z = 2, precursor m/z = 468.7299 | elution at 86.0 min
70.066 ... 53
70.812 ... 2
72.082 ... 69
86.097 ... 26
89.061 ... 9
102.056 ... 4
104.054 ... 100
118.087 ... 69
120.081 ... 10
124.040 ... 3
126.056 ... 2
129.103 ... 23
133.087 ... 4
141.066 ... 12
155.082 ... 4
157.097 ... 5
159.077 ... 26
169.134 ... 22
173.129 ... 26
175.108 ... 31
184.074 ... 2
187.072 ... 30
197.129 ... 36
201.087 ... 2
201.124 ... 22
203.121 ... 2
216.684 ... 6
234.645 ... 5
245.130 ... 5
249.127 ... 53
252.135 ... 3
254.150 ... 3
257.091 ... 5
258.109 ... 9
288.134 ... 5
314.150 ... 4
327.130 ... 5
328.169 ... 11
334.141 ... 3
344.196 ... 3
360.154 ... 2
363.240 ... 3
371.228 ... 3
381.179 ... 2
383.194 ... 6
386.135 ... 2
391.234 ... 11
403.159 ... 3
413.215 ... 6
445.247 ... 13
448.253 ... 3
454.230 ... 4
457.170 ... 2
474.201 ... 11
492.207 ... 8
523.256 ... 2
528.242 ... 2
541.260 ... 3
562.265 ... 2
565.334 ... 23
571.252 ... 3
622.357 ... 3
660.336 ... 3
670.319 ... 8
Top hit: GEASFPVMV
ID confidence: 99%
Formula: C42H65N9O13S | Calculated mass: 935.4423 Da | Error: +3.2 ppm | Explained intensity: 65% | Bonds covered: 5 of 8 | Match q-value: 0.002 | Source protein: TRPM8 channel-associated factor 1 (TCAF1, Q9Y4C2) | Position in protein: 33-41 | Measured neutral mass: 935.445 Da
Fragment matches: 118.087 y1; 249.127 y2; 445.247 y4; 187.072 b2; 258.109 b3; 492.207 b5; 327.130 b4-H2O; 474.201 b5-H2O; 571.252 b6-H2O; 670.319 b7-H2O; 159.077 a2; 169.134 internal PV-CO; 197.129 internal PV; 201.087 internal EA; 245.130 internal FP; 328.169 internal PVM; 344.196 internal FPV; 70.066 imm P; 72.082 imm V; 102.056 imm E; 104.054 imm M; 120.081 imm F

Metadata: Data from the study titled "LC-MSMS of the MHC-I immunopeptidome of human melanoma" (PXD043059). The sample under study is from Homo sapiens. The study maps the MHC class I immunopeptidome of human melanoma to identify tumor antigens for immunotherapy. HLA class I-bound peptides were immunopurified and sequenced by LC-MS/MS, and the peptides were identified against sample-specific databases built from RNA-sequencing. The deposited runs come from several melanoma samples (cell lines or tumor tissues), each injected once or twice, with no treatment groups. The sample: extract: MHC class I immunoprecipitated peptides. Sample preparation did not include digestion with a protease. Source instrument: orbitrap.